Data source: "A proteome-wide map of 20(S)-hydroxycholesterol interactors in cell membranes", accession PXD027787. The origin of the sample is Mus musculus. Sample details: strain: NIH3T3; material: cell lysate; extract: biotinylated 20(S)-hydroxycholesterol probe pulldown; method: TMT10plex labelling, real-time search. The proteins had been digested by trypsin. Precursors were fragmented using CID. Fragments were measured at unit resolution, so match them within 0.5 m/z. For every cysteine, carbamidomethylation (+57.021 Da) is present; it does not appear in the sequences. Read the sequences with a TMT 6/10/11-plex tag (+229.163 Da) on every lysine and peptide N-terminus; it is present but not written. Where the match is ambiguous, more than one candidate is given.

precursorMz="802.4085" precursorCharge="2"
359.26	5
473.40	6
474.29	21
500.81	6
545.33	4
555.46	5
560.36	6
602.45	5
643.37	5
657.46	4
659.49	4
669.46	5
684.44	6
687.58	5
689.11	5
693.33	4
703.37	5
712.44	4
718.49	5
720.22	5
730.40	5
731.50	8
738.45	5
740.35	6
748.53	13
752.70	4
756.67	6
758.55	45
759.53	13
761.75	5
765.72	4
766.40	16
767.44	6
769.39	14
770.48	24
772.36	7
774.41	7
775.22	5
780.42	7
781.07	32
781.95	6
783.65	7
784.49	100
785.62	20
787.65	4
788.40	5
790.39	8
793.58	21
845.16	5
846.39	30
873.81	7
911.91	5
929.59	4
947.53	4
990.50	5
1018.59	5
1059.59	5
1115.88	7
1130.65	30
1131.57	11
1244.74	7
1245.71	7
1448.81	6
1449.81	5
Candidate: EDAGEDTALLGAGR, 99%
Molecular formula: C63[13C]4H111N18[15N]O26; Monoisotopic mass: 1602.8052 Da; Precursor mass error: -1.7 ppm; Intensity explained: 34%; Species: Mus musculus; Measured neutral mass: 1602.802 Da; Order taken from the database: G11-R14
Peak labels: y8 (758.55), y12 (1130.65), b6 (846.39), parent-H2O^2+ (793.58), b2 (474.29), y8 iso1 (759.53), b5 (731.50), b10 (1244.74), y5 (473.40), b1 (359.26), b8 (1018.59), a8 (990.50), y11 (1059.59), a5 (703.37), b4 (602.45), b7 (947.53), b7-H2O (929.59), y7 (657.46), b3 (545.33)